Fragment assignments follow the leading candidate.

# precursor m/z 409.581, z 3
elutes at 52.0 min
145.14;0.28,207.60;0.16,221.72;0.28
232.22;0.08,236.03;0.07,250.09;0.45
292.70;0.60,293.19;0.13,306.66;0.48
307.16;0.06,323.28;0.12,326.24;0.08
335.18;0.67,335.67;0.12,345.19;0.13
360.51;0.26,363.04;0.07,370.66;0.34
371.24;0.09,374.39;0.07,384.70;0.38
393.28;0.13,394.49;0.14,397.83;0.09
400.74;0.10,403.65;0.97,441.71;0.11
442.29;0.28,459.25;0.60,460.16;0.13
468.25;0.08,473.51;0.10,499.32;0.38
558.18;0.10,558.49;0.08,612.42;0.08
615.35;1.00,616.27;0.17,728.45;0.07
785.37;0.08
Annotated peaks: y2 +GR 232.22, y3 +L 345.19, y4 +N 459.25, y5 +V 558.18, y6 +G 615.35, y7 +L 728.45, y8 +G 785.37, y8^2+ 393.28, b1 +[TMTpro]-H 442.29, b2 +G 499.32, b2^2+ 250.09, b3 +L 612.42, b3^2+ 306.66, b4^2+ +G 335.18, b5^2+ +V 384.70, b6^2+ +N 441.71, b4-18^2+ 326.24, b1^2+ or y4-17^2+ 221.72, parent-18^3+ 403.65, y4 13C 460.16, y6 13C 616.27
Peptide matches:
  [TMTpro]-HGLGVNLGR (99%)
PTMs: a TMTpro tag on the N-terminus; Calculated monoisotopic mass: 1225.7216 Da; Bond coverage: 7 of 8; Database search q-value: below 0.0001

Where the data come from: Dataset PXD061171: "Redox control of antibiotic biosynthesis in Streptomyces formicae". The sample analysed here came from Streptomyces formicae. The peptides result from digestion with trypsin. The instrument in this experiment was Orbitrap Eclipse; ions were fragmented by CID. Fragment masses are of low resolution, good to about 0.5 m/z.